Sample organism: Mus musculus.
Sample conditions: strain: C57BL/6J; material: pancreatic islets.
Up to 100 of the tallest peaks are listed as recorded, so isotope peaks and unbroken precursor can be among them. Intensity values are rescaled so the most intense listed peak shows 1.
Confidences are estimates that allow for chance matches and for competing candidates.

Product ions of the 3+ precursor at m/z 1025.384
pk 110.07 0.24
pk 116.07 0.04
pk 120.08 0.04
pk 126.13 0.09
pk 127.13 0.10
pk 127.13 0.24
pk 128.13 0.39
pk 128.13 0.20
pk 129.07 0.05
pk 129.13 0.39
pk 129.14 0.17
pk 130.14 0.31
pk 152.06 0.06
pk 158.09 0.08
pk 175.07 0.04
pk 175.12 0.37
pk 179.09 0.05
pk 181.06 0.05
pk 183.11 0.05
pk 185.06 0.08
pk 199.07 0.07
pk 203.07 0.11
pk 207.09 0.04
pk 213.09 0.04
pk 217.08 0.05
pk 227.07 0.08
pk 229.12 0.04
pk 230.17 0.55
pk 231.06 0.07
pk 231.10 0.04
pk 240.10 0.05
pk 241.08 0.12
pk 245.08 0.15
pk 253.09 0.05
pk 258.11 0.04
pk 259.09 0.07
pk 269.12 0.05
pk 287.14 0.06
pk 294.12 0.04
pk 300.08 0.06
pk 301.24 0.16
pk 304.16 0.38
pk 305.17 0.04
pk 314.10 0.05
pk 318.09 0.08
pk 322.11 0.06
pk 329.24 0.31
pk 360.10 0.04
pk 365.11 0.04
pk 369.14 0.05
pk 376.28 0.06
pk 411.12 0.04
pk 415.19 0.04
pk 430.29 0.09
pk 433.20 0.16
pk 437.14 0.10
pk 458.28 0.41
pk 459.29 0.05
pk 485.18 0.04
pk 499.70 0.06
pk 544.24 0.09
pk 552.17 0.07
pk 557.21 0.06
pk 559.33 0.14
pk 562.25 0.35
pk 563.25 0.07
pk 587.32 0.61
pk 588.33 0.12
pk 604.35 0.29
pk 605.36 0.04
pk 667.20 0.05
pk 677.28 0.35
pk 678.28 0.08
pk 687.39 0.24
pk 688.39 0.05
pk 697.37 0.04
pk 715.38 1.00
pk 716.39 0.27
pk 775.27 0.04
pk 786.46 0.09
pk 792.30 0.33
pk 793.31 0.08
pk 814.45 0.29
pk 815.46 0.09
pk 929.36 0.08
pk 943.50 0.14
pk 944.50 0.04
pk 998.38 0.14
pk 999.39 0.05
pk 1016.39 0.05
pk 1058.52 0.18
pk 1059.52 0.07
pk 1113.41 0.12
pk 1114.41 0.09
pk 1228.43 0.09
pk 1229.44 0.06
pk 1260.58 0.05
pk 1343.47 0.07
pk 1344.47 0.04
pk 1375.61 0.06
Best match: [TMT6plex]-VEEQVEDSDDEEDDDS[Phospho]HDDEEER
Probability correct: 99%
Modifications: a TMT 6/10/11-plex tag on the N-terminus and phosphorylation on S16
Formula: C113[13C]4H174N30[15N]O64P
Theoretical neutral mass: 3073.1156 Da
Bond coverage: 16 of 22
From protein: RNA-binding protein 28 (Rbm28, Q8CGC6)
Location: 224-246
Observed mass: 3073.130 Da
Stretches of unproven order: S8-D9, E11-S16
Matched peaks:
- imm H, 110.07
- reporter ion, 126.13
- reporter ion, 127.13
- reporter ion, 127.13
- reporter ion, 128.13
- reporter ion, 128.13
- reporter ion, 129.13
- reporter ion, 129.14
- reporter ion, 130.14
- y1-NH3, 158.09
- int. DS-CO, 175.07
- y1, 175.12
- int. DS-H2O, 185.06
- int. DS, 203.07
- int. ED-CO, 217.08
- int. ED-H2O, 227.07
- int. VE, 229.12
- tag ion, 230.17
- int. DD, 231.06
- int. EE-CO, 231.10
- int. EQ-H2O, 240.10
- int. EE-H2O, 241.08
- int. ED, 245.08
- int. HD, 253.09
- int. EQ, 258.11
- int. EE, 259.09
- y2-NH3, 287.14
- int. DSD-H2O, 300.08
- a1, 301.24
- y2, 304.16
- y2 iso1, 305.17
- int. DSD, 318.09
- b1, 329.24
- int. DDE, 360.10
- y3-H2O, 415.19
- a2, 430.29
- y3, 433.20
- b2, 458.28
- b2 iso1, 459.29
- y8-H3PO4++, 499.70
- y4-H2O, 544.24
- y9-H3PO4++, 557.21
- a3, 559.33
- y4, 562.25
- y4 iso1, 563.25
- b3, 587.32
- b3 iso1, 588.33
- y5, 677.28
- y5 iso1, 678.28
- a4, 687.39
- a4 iso1, 688.39
- b4-H2O, 697.37
- b4, 715.38
- b4 iso1, 716.39
- y6-NH3, 775.27
- a5, 786.46
- y6, 792.30
- y6 iso1, 793.31
- b5, 814.45
- b5 iso1, 815.46
- y7, 929.36
- b6, 943.50
- b6 iso1, 944.50
- y8-H3PO4, 998.38
- y8-H3PO4 iso1, 999.39
- b7, 1058.52
- b7 iso1, 1059.52
- y9-H3PO4, 1113.41
- y9-H3PO4 iso1, 1114.41
- y10-H3PO4, 1228.43
- y10-H3PO4 iso1, 1229.44
- b9, 1260.58
- y11-H3PO4, 1343.47
- y11-H3PO4 iso1, 1344.47
- b10, 1375.61